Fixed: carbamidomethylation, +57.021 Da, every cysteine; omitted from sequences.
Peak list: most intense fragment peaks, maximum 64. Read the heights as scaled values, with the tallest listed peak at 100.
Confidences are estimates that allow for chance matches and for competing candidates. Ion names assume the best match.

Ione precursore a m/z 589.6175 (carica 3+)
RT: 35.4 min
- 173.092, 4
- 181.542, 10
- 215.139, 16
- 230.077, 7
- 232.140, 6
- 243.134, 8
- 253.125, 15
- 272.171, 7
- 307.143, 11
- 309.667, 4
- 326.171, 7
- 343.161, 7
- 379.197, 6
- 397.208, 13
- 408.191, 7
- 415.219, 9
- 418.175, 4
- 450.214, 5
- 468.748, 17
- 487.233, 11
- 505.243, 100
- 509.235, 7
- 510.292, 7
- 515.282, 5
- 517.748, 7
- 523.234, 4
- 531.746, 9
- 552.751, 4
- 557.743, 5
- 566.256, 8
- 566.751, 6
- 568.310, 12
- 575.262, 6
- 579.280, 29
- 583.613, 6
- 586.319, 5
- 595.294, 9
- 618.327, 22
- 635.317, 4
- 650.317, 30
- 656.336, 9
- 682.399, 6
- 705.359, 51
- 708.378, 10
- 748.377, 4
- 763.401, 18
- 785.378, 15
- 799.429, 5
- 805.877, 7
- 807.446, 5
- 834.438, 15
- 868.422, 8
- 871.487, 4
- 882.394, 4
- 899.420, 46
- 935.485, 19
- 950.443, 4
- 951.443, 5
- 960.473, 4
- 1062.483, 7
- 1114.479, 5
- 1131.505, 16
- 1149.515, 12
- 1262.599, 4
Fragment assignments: y(2) +CK at 307.143; y(3) +T at 408.191; y(4) +P at 505.243; y(4)^2 at 253.125; y(5) +L at 618.327; y(5)^2 at 309.667; y(6) +S at 705.359; y(7) +Y at 868.422; y(13)^2 at 805.877; b(6) at 656.336; b(7) +E at 785.378; b(8) +N at 899.420; b(8)^2 at 450.214; b(9) +Y at 1062.483; b(9)^2 at 531.746; b(10) +S at 1149.515; b(10)^2 at 575.262; b(11) +L at 1262.599; y(4)-18 at 487.233; b(8)-17 at 882.394; b(9)-17^2 at 523.234; b(10)-18 at 1131.505; b(10)-18^2 at 566.256; b(10)-17^2 at 566.751; p-18^3 at 583.613
Best candidate: GVDRIDENYSLPTCK
Confidence: 99%
PTMs: only the fixed ones; Formula: C74H119N21O27S; Calculated monoisotopic mass: 1765.8305 Da; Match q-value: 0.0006; Organism: Homo sapiens; Precursor neutral mass: 1765.831 Da

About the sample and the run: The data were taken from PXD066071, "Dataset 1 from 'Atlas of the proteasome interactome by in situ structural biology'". Sample species: Homo sapiens. Sample conditions: treatment: in situ SDA crosslinking with UV; fraction: SEC fraction 10. Proteins were proteolysed with trypsin. For these measurements the instrument was Orbitrap Eclipse.